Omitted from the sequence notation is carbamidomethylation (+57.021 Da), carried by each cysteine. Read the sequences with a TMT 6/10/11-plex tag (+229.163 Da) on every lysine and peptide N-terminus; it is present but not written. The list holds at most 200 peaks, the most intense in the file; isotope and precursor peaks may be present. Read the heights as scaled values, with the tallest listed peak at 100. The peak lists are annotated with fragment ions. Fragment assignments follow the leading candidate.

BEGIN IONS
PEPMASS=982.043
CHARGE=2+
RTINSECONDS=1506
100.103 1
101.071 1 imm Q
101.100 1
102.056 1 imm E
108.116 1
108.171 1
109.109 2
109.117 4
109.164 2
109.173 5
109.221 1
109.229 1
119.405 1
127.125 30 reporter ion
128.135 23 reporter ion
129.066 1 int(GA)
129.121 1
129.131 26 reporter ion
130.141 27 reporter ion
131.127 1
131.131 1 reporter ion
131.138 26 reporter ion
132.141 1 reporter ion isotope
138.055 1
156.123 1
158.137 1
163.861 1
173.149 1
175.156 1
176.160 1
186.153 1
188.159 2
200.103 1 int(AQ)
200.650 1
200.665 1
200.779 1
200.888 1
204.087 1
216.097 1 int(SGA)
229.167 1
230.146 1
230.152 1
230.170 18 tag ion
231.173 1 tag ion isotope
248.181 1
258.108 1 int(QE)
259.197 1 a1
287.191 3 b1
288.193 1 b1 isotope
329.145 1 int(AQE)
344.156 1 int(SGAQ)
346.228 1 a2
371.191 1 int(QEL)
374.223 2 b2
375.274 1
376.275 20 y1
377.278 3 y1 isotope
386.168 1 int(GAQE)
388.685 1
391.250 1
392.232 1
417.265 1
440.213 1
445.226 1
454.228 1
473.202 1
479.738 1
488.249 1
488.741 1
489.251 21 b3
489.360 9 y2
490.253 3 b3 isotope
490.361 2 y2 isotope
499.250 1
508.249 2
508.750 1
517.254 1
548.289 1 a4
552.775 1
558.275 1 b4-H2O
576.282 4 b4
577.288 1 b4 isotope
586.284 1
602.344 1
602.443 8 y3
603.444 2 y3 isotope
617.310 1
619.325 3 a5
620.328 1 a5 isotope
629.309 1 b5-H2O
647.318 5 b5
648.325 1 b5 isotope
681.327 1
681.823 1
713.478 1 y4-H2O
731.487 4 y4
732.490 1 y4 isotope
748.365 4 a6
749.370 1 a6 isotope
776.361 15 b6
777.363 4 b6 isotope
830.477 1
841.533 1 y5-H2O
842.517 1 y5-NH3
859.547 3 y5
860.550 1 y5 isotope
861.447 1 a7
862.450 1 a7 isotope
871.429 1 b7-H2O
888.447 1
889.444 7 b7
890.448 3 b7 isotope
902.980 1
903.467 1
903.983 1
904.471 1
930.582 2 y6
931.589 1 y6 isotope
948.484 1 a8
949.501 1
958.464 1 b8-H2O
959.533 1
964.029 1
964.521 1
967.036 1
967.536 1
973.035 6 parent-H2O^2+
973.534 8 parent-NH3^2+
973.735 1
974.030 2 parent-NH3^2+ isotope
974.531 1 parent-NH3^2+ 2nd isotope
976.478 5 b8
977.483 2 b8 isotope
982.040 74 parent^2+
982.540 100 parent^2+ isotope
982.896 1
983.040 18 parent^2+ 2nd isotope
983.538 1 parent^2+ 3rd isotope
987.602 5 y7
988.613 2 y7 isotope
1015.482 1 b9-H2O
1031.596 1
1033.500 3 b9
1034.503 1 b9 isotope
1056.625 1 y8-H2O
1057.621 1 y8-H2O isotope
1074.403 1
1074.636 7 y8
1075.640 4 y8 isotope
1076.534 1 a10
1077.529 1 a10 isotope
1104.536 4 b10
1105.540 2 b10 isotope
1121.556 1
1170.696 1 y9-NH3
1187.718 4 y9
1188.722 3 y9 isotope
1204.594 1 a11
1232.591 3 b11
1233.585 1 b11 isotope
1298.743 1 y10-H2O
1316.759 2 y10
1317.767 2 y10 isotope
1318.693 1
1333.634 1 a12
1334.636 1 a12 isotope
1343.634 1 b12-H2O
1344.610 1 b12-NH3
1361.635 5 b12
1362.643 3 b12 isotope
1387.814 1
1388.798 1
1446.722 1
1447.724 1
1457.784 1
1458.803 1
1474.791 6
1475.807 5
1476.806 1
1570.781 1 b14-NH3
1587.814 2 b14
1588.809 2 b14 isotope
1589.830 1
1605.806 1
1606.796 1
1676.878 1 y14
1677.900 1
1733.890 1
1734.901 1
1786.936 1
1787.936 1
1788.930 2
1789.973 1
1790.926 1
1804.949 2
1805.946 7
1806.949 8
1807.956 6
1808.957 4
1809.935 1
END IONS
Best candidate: GSN[Deamidated]SAELSGAQELLK (99%)
Modifications: deamidation on N3; Matched intensity: 85%; Taxon: Gallus gallus; Order taken from the database: none

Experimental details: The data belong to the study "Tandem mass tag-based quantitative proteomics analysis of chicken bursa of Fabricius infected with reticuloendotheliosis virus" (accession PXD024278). Species: Gallus gallus. Conditions of this sample: strain: specific-pathogen-free chicken; material: bursa of Fabricius; fraction: 5. Enzymatic digestion was performed using trypsin. Acquisition: HCD on Q Exactive Plus.